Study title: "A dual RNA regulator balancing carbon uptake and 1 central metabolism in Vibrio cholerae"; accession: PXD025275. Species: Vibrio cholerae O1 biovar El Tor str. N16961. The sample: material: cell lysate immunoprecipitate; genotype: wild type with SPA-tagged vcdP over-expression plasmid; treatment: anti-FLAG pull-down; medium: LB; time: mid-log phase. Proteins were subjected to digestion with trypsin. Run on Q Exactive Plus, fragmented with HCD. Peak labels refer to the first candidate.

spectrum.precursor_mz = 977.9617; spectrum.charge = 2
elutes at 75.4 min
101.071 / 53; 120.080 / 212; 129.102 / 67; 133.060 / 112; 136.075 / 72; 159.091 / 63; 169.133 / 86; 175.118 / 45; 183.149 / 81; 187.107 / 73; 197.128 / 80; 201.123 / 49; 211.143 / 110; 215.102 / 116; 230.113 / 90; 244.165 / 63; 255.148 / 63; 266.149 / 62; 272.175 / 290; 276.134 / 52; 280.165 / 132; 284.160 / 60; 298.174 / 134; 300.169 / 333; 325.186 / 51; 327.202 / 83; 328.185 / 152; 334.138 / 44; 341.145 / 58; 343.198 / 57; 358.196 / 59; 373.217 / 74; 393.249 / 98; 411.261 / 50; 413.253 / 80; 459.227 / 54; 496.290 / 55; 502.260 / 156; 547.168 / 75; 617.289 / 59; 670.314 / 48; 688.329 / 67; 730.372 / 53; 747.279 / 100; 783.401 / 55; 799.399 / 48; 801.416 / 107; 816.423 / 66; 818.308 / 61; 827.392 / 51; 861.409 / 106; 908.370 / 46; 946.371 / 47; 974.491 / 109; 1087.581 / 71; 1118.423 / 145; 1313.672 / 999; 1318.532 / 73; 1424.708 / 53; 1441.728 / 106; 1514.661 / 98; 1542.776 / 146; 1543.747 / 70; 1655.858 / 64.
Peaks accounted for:
  120.080 immonium F
  215.102 y(2)-NH3
  133.060 y(1)
  327.202 b(3)
  816.423 b(8)
  799.399 b(8)-NH3
Peptide: LVNVAGDFPAGDSFFEGVN (60%)
Measured neutral mass: 1953.909 Da